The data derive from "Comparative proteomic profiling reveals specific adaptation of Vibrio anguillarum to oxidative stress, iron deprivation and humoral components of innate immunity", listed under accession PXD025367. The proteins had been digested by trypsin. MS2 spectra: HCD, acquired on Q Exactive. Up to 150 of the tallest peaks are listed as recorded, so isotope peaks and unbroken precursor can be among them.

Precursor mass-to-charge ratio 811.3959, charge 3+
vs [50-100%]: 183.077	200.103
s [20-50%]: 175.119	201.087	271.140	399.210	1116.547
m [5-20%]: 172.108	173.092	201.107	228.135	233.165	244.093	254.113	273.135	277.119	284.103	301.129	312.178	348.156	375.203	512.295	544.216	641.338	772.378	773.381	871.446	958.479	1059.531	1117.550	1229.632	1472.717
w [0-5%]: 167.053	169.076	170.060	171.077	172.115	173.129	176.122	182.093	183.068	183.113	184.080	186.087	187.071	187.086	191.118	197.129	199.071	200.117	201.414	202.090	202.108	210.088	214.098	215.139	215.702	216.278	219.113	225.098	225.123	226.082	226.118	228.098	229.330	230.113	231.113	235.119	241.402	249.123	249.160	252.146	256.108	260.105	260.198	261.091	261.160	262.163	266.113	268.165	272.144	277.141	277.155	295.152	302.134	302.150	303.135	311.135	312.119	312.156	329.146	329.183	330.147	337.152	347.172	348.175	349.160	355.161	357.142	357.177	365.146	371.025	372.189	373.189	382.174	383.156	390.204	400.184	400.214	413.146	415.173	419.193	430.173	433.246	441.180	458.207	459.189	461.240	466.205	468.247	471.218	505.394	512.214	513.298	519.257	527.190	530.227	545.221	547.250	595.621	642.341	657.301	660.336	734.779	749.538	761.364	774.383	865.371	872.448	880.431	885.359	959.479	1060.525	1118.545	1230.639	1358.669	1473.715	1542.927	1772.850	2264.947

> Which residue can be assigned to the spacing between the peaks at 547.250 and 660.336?
For a gap of 113.086, the match is leucine or isoleucine (L/I), with residue mass 113.084.

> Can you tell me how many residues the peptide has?
Peptide length = 21 residues.

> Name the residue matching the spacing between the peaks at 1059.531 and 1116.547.
The spacing of 57.016 matches glycine (G), whose residue mass is 57.021.

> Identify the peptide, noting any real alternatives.
* AQAEFINWNELGTSVMEISHR (firm, 99%)

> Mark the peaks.
y1 +R 175.119
y2 +H 312.178
y3 +S 399.210
y4 +I 512.295
y5 +E 641.338
y6 +M 772.378
y7 +V 871.446
y8 +S 958.479
y9 +T 1059.531
y10 +G 1116.547
y11 +L 1229.632
y12 +E 1358.669
y13 +N 1472.717
y15 +NW 1772.850
b2 +AQ 200.103
b3 +A 271.140
b4 +E 400.184
b5 +F 547.250
b6 +I 660.336
y2-NH3 295.152
b2-H2O 182.093
b2-NH3 183.077
b3-NH3 254.113
b4-H2O 382.174
b4-NH3 383.156
b5-NH3 530.227
a2 172.108
a4 372.189
a5 519.257
int AE-CO 173.092
int AE 201.087
int SH 225.098
int NE-H2O 226.082
int IN 228.135
int FI-CO 233.165
int NE 244.093
int EF-CO 249.123
int ME 261.091
int FI 261.160
int NW-CO 273.135
int EF 277.119
int NW 301.129
int QAE-H2O 311.135
int QAE 329.146
int AEF-H2O 330.147
int AEF 348.156
int NEL 357.177
int FIN 375.203
int EFI 390.204
int NWN 415.173
int TSVM 419.193
int WNE 430.173
int AEFI 461.240
int NWNE 544.216
y1 M+1 176.122
b2-NH3 M+1 184.080
b2 M+1 201.107
int AE M+1 202.090
b2 M+2 202.108
int FI M+1 262.163
b3 M+1 272.144
int NW M+1 302.134
int AEF M+1 349.160
y3 M+1 400.214
y4 M+1 513.298
int NWNE M+1 545.221
y5 M+1 642.341
y6 M+1 773.381
y6 M+2 774.383
y7 M+1 872.448
y8 M+1 959.479
y10 M+1 1117.550
y10 M+2 1118.545
y11 M+1 1230.639
y13 M+1 1473.715